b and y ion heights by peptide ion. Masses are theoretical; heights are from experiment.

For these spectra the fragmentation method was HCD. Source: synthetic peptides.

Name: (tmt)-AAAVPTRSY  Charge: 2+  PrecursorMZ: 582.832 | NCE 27
182.081;700 y1,
269.113;1200 y2,
301.207;2700 b1,
372.244;1600 b2,
425.214;600 y3,
443.282;2400 b3,
448.779;6298 b7(2+),
492.295;3000 b8(2+),
542.350;9999 b4,
623.315;3899 y5,
722.383;1300 y6,
740.450;1100 b6,
793.420;2300 y7,
864.457;3999 y8

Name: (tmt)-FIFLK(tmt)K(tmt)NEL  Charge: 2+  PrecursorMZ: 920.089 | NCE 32
377.239;5097 b1,
490.323;3501 b2,
545.355;600 y5(2+),
637.391;2199 b3,
675.431;1700 y7(2+),
731.974;1899 y8(2+),
732.445;2700 y4,
732.999;3300 b6(2+),
750.475;1500 b4,
790.021;3401 b7(2+),
854.542;9999 b8(2+),
1089.703;2500 y5,
1107.733;900 b5,
1202.787;1700 y6,
1349.856;3100 y7,
1462.940;1200 y8

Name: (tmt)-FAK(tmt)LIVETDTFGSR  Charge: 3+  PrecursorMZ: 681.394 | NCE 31
175.119;1800 y1,
262.151;200 y2,
319.172;400 y3,
377.239;1200 b1,
403.270;2300 b3(2+),
448.276;500 b2,
459.812;5097 b4(2+),
466.241;500 y4,
516.354;9999 b5(2+),
565.889;4499 b6(2+),
567.289;8100 y5,
630.410;3899 b7(2+),
738.447;9101 b9(2+),
783.363;1600 y7,
788.971;1600 b10(2+),
797.954;600 y12(2+),
833.472;1400 y13(2+),
862.505;500 b11(2+),
891.016;900 b12(2+),
912.406;1600 y8,
918.618;100 b4,
934.532;900 b13(2+),
1011.474;2800 y9,
1031.702;200 b5,
1124.558;900 y10,
1237.642;500 y11

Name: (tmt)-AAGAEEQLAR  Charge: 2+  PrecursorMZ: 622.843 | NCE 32
175.119;9999 y1,
246.156;800 y2,
301.207;6601 b1,
359.240;1200 y3,
372.244;4199 b2,
429.266;1400 b3,
487.299;6401 y4,
500.303;2400 b4,
616.341;4899 y5,
629.346;8798 b5,
745.384;900 y6,
758.388;8100 b6,
816.421;1000 y7,
873.442;5497 y8,
886.447;8798 b7,
944.480;8398 y9,
999.531;4799 b8,
1070.568;5497 b9

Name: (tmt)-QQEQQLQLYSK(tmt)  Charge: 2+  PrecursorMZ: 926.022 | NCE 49
358.229;9999 b1,
376.276;2099 y1,
463.308;2300 y2,
486.287;5097 b2,
615.330;4799 b3,
626.371;1300 y3,
739.455;400 y4,
743.389;3100 b4,
867.514;200 y5,
871.447;2099 b5,
984.531;500 b6,
1112.590;200 b7

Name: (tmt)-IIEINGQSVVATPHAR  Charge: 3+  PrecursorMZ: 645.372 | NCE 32
175.119;800 y1,
192.111;200 y3(2+),
240.638;700 y4(2+),
246.156;300 y2,
291.161;400 y5(2+),
326.680;200 y6(2+),
343.254;800 b1,
376.214;600 y7(2+),
383.215;300 y3,
425.748;200 y8(2+),
456.338;1400 b2,
469.264;100 y9(2+),
480.268;3798 y4,
533.294;100 y10(2+),
581.315;3100 y5,
585.381;6201 b3,
652.353;7797 y6,
698.465;4799 b4,
751.421;9999 y7,
812.508;3200 b5,
850.489;2600 y8,
869.529;1999 b6,
937.521;3899 y9,
997.588;1100 b7,
1065.580;300 y10,
1084.620;1100 b8,
1122.601;300 y11,
1183.688;400 b9

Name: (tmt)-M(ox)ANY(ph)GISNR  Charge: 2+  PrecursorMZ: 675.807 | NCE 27
175.119;9999 y1,
289.162;4399 y2,
376.194;6899 y3,
377.206;8398 b1,
448.243;2400 b2,
489.278;700 y4,
546.299;1700 y5,
562.286;1200 b3,
789.329;800 y6,
805.315;800 b4,
862.337;900 b5,
903.372;1300 y7,
974.409;4499 y8,
975.421;5000 b6,
1062.453;700 b7,
1176.496;1899 b8

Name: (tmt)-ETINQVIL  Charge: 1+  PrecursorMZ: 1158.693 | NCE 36
359.213;3798 b1,
460.260;6601 b2,
573.345;3300 b3,
687.387;6401 b4,
815.446;9999 b5,
914.514;3798 b6,
1027.599;600 b7

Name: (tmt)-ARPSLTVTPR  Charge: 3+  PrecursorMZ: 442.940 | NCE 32
175.119;1899 y1,
229.158;2300 b2(2+),
272.172;1100 y2,
277.684;300 b3(2+),
287.171;100 y5(2+),
301.207;300 b1,
321.200;500 b4(2+),
373.219;1800 y3,
377.742;400 b5(2+),
428.266;9999 b6(2+),
435.756;300 y8(2+),
457.308;400 b2,
472.288;2400 y4,
477.800;2400 b7(2+),
513.806;200 y9(2+),
528.324;4699 b8(2+),
573.336;4799 y5,
576.851;800 b9(2+),
686.420;1200 y6,
773.452;700 y7,
855.525;400 b6,
870.504;1800 y8,
954.593;300 b7,
1055.641;100 b8

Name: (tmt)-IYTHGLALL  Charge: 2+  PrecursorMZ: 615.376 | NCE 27
245.186;200 y2,
372.716;300 b4(2+),
401.226;2099 b5(2+),
457.768;3300 b6(2+),
493.287;9999 b7(2+),
549.829;2700 b8(2+),
744.424;200 b4

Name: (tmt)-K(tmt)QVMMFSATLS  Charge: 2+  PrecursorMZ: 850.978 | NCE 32
219.134;800 y2,
320.182;200 y3,
538.822;6498 b5(2+),
587.428;900 b1,
612.356;6401 b6(2+),
655.872;9999 b7(2+),
691.390;7597 b8(2+),
715.487;400 b2,
741.914;7402 b9(2+),
798.456;800 b10(2+),
814.555;700 b3,
945.596;800 b4,
1076.636;800 b5,
1223.704;500 b6,
1310.736;400 b7,
1381.774;300 b8,
1482.821;100 b9

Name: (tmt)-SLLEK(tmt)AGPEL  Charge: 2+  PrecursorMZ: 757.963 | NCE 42
132.102;100 y1,
261.145;200 y2,
317.202;9999 b1,
358.197;1600 y3,
415.219;500 y4,
430.286;9501 b2,
515.339;5097 b5(2+),
543.370;7402 b3,
550.858;3300 b6(2+),
579.368;4499 b7(2+),
627.895;600 b8(2+),
672.413;8700 b4,
692.416;2900 b9(2+),
843.514;2800 y6,
972.556;1600 y7,
1029.671;600 b5,
1085.640;1200 y8,
1157.729;400 b7,
1198.724;700 y9

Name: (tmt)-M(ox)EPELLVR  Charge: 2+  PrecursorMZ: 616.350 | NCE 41
175.119;9999 y1,
274.187;900 y2,
377.206;600 b1,
387.271;600 y3,
500.355;4199 y4,
506.248;1000 b2,
629.398;300 y5,
726.451;9198 y6,
732.344;1899 b4,
845.428;1200 b5,
855.493;2400 y7,
958.512;300 b6